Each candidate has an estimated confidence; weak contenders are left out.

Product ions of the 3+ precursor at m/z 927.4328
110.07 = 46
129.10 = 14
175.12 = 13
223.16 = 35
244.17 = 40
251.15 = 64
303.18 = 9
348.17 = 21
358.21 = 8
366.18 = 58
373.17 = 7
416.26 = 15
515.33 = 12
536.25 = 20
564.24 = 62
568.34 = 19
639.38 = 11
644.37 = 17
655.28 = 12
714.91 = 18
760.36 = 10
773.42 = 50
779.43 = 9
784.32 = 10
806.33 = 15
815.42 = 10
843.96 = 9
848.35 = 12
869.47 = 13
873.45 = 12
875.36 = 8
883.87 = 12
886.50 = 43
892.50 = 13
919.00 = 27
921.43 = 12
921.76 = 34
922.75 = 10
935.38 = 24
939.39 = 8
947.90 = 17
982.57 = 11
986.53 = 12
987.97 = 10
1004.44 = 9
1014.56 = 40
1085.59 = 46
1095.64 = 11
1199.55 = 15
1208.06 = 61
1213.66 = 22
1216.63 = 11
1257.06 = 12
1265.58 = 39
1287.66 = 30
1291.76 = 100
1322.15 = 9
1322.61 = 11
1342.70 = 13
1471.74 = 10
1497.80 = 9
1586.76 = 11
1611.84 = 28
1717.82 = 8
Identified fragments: 175.12 [y1 +R]; 303.18 [y2 +Q]; 416.26 [y3 +L]; 515.33 [y4 +V]; 644.37 [y5 +E]; 773.42 [y6 +E]; 886.50 [y7 +I]; 1014.56 [y8 +Q]; 1085.59 [y9 +A]; 1213.66 [y10 +Q]; 1342.70 [y11 +E]; 1471.74 [y12 +E]; 1586.76 [y13 +D]; 1717.82 [y14 +M]; 987.97 [y16 2+ +EK]; 1208.06 [y20 2+]; 1265.58 [y21 2+ +D]; 251.15 [b2 +HL]; 366.18 [b3 +D]; 935.38 [b8]; 655.28 [b11 2+ +KMD]; 784.32 [b13 2+ +EE]; 848.35 [b14 2+ +Q]; 883.87 [b15 2+ +A]; 947.90 [b16 2+ +Q]; 1004.44 [b17 2+ +I]; 869.47 [y7-NH3]; 1199.55 [y20-NH3 2+]; 1257.06 [y21-NH3 2+]; 348.17 [b3-H2O]; 875.36 [b15-NH3 2+]; 939.39 [b16-NH3 2+]; 223.16 [a2]; 921.43 [precursor-H2O 3+]; 921.76 [precursor-NH3 3+]; 373.17 [int DEK]; 110.07 [imm. H]
Peptide candidates:
1) HLDPNNDEKMDEEQAQIEEVLQR: 0.99
Modifications: none | Elemental formula: C114H182N34O45S | Bond coverage: 18 of 22 | Source protein: Utrophin (Utrn, E9Q6R7) | Species: Mus musculus | Neutral mass: 2779.277 Da

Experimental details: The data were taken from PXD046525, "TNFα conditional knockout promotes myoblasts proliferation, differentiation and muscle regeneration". Biological source: Mus musculus. Conditions of this sample: material: primary myoblasts; genotype: floxed control (Tnf flox); time: 2 days differentiation; extract: nuclear protein fraction. Digested with trypsin. Note that the data were acquired on Orbitrap Exploris 480 with HCD fragmentation.